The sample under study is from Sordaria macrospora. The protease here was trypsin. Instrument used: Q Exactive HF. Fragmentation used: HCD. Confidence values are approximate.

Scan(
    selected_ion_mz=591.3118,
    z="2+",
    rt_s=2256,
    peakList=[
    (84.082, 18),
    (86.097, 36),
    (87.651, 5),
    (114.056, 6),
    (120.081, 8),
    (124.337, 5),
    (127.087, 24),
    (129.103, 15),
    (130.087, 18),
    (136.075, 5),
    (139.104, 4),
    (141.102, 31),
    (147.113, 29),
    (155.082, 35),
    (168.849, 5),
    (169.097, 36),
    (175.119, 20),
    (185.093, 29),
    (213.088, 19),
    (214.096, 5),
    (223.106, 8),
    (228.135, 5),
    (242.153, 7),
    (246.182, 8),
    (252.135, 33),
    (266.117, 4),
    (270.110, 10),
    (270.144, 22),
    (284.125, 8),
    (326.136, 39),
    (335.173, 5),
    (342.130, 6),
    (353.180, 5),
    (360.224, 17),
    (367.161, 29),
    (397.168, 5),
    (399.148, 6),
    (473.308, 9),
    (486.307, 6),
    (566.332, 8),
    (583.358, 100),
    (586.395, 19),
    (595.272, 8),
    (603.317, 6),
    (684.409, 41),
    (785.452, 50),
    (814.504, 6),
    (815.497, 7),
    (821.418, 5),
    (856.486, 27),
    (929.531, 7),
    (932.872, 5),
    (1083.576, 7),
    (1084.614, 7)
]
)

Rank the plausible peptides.
[Acetyl]-ADPATTPPLTR
Probability: 99%

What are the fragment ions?
86.097: Imm-L/I; 114.056: b1; 175.119: y1; 252.135: internal PAT-H2O; 270.144: internal PAT; 284.125: internal DPA; 326.136: b3; 397.168: b4; 486.307: y4; 566.332: y5-NH3; 583.358: y5; 684.409: y6; 785.452: y7; 856.486: y8

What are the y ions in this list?
y1, y4, y5, y6, y7 and y8.